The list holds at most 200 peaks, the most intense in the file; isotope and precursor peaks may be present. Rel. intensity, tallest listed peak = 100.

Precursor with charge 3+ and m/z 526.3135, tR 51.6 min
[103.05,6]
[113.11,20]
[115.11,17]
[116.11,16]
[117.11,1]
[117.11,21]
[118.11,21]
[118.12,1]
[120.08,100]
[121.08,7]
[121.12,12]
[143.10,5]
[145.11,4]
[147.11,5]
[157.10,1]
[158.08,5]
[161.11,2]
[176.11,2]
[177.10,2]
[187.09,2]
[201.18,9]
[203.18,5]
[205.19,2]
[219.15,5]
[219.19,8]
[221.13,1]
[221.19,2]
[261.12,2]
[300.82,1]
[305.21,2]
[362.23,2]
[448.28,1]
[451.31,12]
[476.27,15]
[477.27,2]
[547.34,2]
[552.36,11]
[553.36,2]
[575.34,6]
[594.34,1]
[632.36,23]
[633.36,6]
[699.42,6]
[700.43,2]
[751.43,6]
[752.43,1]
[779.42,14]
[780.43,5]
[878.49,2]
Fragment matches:
113.11	reporter ion
115.11	reporter ion
116.11	reporter ion
117.11	reporter ion
117.11	reporter ion
118.11	reporter ion
118.12	reporter ion
121.12	reporter ion
157.10	int(VG)
305.21	cleaved tag
362.23	b1
448.28	a2
451.31	y1
476.27	b2
547.34	a3
552.36	y2
553.36	y2 M+1
575.34	b3
632.36	b4
699.42	y3
700.43	y3 M+1
751.43	a5
752.43	a5 M+1
779.42	b5
780.43	b5 M+1
878.49	b6
Candidates, best first: {"(+304.21)-GNVGFVFTK(+304.21)": "almost certain"}
Modifications: an iTRAQ 8-plex tag on the N-terminus and an iTRAQ 8-plex tag on K9; Formula: C60[13C]14H117N17[15N]2O18; Calculated monoisotopic mass: 1575.9234 Da; Precursor mass error: -3.0 ppm; Matched intensity: 55%; Backbone bonds with an ion: 8 of 8; From protein: Large ribosomal subunit protein uL10 (RpLP0, P19889); Position in protein: 84-92; Species: Drosophila melanogaster

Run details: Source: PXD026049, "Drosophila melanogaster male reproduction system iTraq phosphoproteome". The sample was taken from Drosophila melanogaster. The study asks how Wolbachia (wMel) infection changes the phosphoproteome of the male reproductive system of Drosophila melanogaster, in relation to spermatogenesis. Male reproductive systems from Wolbachia-infected flies and uninfected (Wolbachia-free) flies were compared in three biological replicates each using iTRAQ labelling and phosphopeptide enrichment. Sample conditions: material: male reproductive system (testis, accessory gland, ejaculatory duct, ejaculatory bulb); extract: TiO2 phosphopeptide enrichment; mixed conditions: Wolbachia wMel-infected and uninfected males, 3 replicates each. Proteins were subjected to digestion with trypsin. How were the spectra acquired? On Q Exactive HF, using HCD.